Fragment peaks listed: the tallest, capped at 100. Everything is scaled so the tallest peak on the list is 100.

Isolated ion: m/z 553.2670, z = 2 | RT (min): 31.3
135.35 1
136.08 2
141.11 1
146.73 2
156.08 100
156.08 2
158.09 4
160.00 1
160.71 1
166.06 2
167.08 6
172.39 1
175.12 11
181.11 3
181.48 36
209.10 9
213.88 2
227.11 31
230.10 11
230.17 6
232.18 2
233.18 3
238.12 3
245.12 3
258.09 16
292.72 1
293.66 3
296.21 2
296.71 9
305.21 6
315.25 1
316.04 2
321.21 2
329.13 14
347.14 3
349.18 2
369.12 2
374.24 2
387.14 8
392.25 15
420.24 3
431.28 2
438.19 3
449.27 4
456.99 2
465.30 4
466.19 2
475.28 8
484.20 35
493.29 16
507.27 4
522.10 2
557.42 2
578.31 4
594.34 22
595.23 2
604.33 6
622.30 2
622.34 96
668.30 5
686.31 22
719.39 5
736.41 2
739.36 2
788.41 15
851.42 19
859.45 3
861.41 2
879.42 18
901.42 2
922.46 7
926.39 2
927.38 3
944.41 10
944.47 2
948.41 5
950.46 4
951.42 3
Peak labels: 156.08: y1 +H; 227.11: y2 +A; 387.14: y3 +C[Carbamidomethyl]; 484.20: y4 +P; 392.25: b1 +[TMTpro]-S; 493.29: b2 +T; 622.34: b3 +E; 719.39: b4 +P; 879.42: b5 +C[Carbamidomethyl]; 950.46: b6 +A; 209.10: y2-H2O; 466.19: y4-H2O; 595.23: y5-H2O; 475.28: b2-H2O; 604.33: b3-H2O; 861.41: b5-H2O; 465.30: a2; 594.34: a3; 851.42: a5; 922.46: a6; 230.10: internal PC[Carbamidomethyl]-CO; 258.09: internal PC[Carbamidomethyl]; 329.13: internal PC[Carbamidomethyl]A; 305.21: cleaved tag
Sequence: [TMTpro]-STEPC[Carbamidomethyl]AH 0.99
Modifications: a TMTpro tag on the N-terminus and carbamidomethylation on C5
Error: -0.0 ppm
Explained intensity: 67%
Cleavages seen: 6 of 6
Precursor neutral mass: 1104.519 Da
Peptide ends: one end was not made by the enzyme

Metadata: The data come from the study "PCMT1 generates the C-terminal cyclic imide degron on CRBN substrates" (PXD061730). The study's record names Homo sapiens and Mus musculus. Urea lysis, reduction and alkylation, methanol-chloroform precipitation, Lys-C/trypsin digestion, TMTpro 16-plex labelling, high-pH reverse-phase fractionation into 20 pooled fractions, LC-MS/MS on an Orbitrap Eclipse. Experimental condition: run type: fraction series; material: hippocampus; tmt channels: wild type and Crbn knockout mice (4 each); fraction: 7. enzyme=trypsin. Instrument = Orbitrap Eclipse; fragmentation = HCD.